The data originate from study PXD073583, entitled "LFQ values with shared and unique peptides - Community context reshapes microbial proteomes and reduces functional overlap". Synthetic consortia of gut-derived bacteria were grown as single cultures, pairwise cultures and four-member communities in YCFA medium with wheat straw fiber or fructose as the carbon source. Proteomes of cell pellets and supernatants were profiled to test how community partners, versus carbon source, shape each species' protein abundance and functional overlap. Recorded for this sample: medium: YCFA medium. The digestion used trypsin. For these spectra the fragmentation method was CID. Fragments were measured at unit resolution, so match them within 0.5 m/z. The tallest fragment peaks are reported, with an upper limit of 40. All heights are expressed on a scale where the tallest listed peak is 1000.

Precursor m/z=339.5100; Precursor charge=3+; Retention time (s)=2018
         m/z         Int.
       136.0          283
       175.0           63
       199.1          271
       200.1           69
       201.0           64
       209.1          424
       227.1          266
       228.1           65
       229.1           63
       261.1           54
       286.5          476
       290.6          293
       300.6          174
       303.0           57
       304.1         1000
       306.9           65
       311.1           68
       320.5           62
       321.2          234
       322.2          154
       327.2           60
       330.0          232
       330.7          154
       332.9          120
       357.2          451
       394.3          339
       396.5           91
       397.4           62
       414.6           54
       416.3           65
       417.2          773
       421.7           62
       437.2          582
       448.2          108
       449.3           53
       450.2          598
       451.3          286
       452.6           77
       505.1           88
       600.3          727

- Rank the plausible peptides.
  1) DHLAYLER - firm, 98%

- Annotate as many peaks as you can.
  - 304.1: y_2
- 417.2: y_3
- 600.3: b_5
- 437.2: b_4
- 357.2: b_6(2+)
- 209.1: y_3(2+)
- 290.6: y_4(2+)
- 136.0: immonium Y
- 300.6: b_5(2+)
- 175.0: y_1
- 421.7: b_7(2+)

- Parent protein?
  Pyruvate:ferredoxin oxidoreductase (SAMN02745229_01393, A0A1M5XY24, Butyrivibrio fibrisolvens), residues 1161 to 1168.